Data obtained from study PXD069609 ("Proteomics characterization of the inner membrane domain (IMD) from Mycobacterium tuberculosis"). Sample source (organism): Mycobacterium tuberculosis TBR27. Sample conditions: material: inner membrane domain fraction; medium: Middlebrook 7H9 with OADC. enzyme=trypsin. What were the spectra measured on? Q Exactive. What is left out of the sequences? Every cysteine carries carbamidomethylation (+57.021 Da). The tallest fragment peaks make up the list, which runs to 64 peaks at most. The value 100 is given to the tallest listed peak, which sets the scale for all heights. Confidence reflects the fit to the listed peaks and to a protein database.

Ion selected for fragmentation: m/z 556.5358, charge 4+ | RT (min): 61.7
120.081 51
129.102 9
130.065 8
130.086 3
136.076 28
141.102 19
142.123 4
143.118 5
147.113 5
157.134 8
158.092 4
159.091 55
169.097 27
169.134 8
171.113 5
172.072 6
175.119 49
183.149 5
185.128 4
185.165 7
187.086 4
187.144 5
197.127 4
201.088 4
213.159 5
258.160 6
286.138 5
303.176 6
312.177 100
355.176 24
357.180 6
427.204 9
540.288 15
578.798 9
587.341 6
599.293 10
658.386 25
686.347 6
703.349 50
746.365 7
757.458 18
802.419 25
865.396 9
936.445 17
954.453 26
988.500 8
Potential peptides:
* LTVHTDDTALPAWVYIDHR (0.99)
Formula: C101H151N27O30; Monoisotopic mass: 2222.1120 Da; Error: +0.9 ppm; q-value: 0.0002; Measured neutral mass: 2222.114 Da; Residues whose order the peaks leave open: L1-A9, P11-A12
Assignments:
  175.119 y1
  312.177 y2
  427.204 y3
  540.288 y4
  703.349 y5
  802.419 y6
  988.500 y7
  578.798 y9 2+
  954.453 b9
  158.092 y1-NH3
  197.127 b2-H2O
  865.396 b8-H2O
  936.445 b9-H2O
  187.144 a2
  141.102 internal PA-CO
  157.134 internal AL-CO
  169.097 internal PA
  185.128 internal AL
  355.176 internal PAW
  136.076 immonium Y
  159.091 immonium W